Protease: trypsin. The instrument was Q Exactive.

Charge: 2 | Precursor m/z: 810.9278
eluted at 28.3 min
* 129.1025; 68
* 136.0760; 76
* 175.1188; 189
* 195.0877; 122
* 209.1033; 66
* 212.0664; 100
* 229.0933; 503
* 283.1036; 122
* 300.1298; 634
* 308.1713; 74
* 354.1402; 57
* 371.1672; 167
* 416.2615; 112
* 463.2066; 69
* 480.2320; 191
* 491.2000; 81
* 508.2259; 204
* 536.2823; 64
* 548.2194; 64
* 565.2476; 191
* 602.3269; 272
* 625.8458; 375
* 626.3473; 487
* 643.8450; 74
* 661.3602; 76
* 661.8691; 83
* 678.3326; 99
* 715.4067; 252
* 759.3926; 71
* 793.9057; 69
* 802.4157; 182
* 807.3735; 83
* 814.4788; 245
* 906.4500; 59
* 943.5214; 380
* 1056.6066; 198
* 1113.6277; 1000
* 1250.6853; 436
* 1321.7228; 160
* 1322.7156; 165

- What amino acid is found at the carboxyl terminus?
  Arginine (R).

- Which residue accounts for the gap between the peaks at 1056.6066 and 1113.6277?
  Taking the difference yields 57.0211, in agreement with glycine (G), residue mass 57.0215.

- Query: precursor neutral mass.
  1619.841 Da; that is (m/z − 1.00728) times 2.

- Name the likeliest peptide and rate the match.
  NNAAHGIEVIGEQLR - confident

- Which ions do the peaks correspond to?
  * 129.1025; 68 unassigned
* 136.0760; 76 unassigned
* 175.1188; 189 y1
* 195.0877; 122 int. HG
* 209.1033; 66 int. AH
* 212.0664; 100 b2-NH3
* 229.0933; 503 b2
* 283.1036; 122 b3-NH3
* 300.1298; 634 b3
* 308.1713; 74 int. HGI
* 354.1402; 57 b4-NH3
* 371.1672; 167 b4
* 416.2615; 112 y3
* 463.2066; 69 unassigned
* 480.2320; 191 a5
* 491.2000; 81 b5-NH3
* 508.2259; 204 b5
* 536.2823; 64 unassigned
* 548.2194; 64 b6-NH3
* 565.2476; 191 b6
* 602.3269; 272 y5
* 625.8458; 375 y11^2
* 626.3473; 487 y11^2 isotope
* 643.8450; 74 unassigned
* 661.3602; 76 y12^2
* 661.8691; 83 unassigned
* 678.3326; 99 b7
* 715.4067; 252 y6
* 759.3926; 71 unassigned
* 793.9057; 69 unassigned
* 802.4157; 182 precursor-NH3^2
* 807.3735; 83 b8
* 814.4788; 245 y7
* 906.4500; 59 b9
* 943.5214; 380 y8
* 1056.6066; 198 y9
* 1113.6277; 1000 y10
* 1250.6853; 436 y11
* 1321.7228; 160 y12
* 1322.7156; 165 y12 isotope